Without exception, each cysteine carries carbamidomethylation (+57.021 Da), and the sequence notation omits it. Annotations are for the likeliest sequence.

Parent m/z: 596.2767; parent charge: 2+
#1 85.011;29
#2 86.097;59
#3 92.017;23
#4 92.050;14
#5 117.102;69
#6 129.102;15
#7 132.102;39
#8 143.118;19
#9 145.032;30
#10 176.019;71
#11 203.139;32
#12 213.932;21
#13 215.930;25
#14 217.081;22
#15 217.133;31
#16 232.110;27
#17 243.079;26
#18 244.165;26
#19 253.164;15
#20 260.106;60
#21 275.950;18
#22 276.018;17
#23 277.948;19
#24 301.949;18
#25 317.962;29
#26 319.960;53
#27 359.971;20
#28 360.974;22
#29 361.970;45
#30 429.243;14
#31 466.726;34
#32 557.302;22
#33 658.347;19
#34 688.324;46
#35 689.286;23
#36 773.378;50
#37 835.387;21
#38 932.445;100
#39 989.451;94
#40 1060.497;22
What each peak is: 244.165 y2 | 429.243 y4 | 688.324 y7 | 835.387 y8 | 932.445 y9 | 466.726 y9^2+ | 260.106 b2 | 129.102 y1-H2O | 232.110 a2
Matches:
#1 VCPFSGDNAPK, 99%
Modifications: only the fixed ones
Formula: C51H78N14O17S
Precursor mass error: -0.1 ppm
Matched intensity: 26%
Order not fixed by the main ion series: V1-C2, S5-D7, N8-A9, P10-K11

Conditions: The sample: organism: bacterioplankton community (unclassified bacteria); material: seawater, 0.2-3 µm filter fraction (free-living bacteria); setting: coastal North Sea, 1 m depth, spring phytoplankton bloom; time: sampling day 7; time of day: 9 pm (late); fraction: gel slice 20. Peptides were generated by digestion with trypsin. For these measurements the instrument was Q Exactive and fragmentation was done by HCD.